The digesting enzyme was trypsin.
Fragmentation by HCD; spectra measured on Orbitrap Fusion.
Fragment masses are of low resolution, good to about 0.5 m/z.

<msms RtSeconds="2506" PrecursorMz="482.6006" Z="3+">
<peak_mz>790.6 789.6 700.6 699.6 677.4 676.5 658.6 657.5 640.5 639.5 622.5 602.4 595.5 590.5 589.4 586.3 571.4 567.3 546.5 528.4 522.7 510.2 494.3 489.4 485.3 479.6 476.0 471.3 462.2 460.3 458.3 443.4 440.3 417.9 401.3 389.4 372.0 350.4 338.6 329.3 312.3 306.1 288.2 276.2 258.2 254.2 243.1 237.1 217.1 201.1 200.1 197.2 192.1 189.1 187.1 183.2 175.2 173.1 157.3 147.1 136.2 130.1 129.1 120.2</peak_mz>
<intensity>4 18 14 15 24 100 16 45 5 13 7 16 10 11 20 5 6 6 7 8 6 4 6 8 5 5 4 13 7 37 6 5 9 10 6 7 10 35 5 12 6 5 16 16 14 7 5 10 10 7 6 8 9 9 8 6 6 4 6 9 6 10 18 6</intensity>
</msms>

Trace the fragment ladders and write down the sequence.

At charge 3+, a precursor m/z of 482.6006 gives a neutral mass of 1444.780 Da.

y ions: C-terminus first, starting mass water plus a proton (19.018):
y1 147.1: +128.1 = K/Q
y2 276.2: +129.1 = E
y3 389.4: +113.2 = L/I
y4 460.3: +70.9 = A
y5 589.4: +129.1 = E
y6 676.5: +87.1 = S
y7 789.6: +113.1 = L/I
From the final y ion to the full peptide (MH+): 656.2 = residues not identified by this step

Starting from a proton (1.007), the b series reads from the N-terminus:
b2 200.1: +199.1 = a gap (could be A + K/Q, in either order)
b? 471.3: +271.2 = a gap (could be D + R, in either order)
b? 528.4: +57.1 = G
b? 657.5: +129.1 = E

The steps fix [199.1 Da][271.2 Da]GELSEALE(K/Q), where a mass stands for residues that they leave open. Mass does not tell L from I, so L stands for either.

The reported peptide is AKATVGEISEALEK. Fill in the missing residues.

AK weighs 199.132, for the gap of 199.1.
ATV weighs 271.153, for the gap of 271.2.
The whole peptide comes to 1444.777 Da, against 1444.780 measured.

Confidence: confident
Assigned peaks:
y1-H2O: 129.1
y1: 147.1
b2-NH3: 183.2
b2: 200.1
y2-H2O: 258.2
y2: 276.2
b7^2: 329.3
y3: 389.4
y4: 460.3
b5: 471.3
b6: 528.4
y5-H2O: 571.4
y5: 589.4
b7: 657.5
b7 M+1: 658.6
y6: 676.5
y6 M+1: 677.4
y7: 789.6
y7 M+1: 790.6